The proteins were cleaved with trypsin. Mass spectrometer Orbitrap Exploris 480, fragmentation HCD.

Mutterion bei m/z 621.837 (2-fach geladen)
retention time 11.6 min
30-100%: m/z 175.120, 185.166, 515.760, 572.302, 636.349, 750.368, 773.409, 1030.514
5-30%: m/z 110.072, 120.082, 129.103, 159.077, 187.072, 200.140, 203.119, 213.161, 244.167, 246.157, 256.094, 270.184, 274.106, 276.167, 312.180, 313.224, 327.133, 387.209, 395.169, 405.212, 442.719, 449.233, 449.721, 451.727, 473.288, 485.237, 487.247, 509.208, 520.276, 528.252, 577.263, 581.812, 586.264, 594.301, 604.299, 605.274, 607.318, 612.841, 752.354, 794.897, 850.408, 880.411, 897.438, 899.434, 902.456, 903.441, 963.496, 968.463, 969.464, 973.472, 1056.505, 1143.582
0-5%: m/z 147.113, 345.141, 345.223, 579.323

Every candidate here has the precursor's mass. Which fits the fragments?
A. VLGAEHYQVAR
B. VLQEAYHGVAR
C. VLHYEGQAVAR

A: VLGAEHYQVAR. The b and y ions that match come to 19 for A, 13 for B and 9 for C.

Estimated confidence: almost certain, 99%
Annotation: imm. H (110.072) | y1+ (175.120) | a2+ (185.166) | b2+ (213.161) | y2+ (246.157) | b3+ (270.184) | y3+ (345.223) | y6++ (387.209) | internal GAEH (395.169) | y7-H2O++ (442.719) | b8++ (449.721) | y7++ (451.727) | y4+ (473.288) | y8++ (487.247) | y9++ (515.760) | y10++ (572.302) | a6+ (579.323) | b6+ (607.318) | y5+ (636.349) | y6+ (773.409) | y7+ (902.456) | y8+ (973.472) | y9+ (1030.514) | y10+ (1143.582)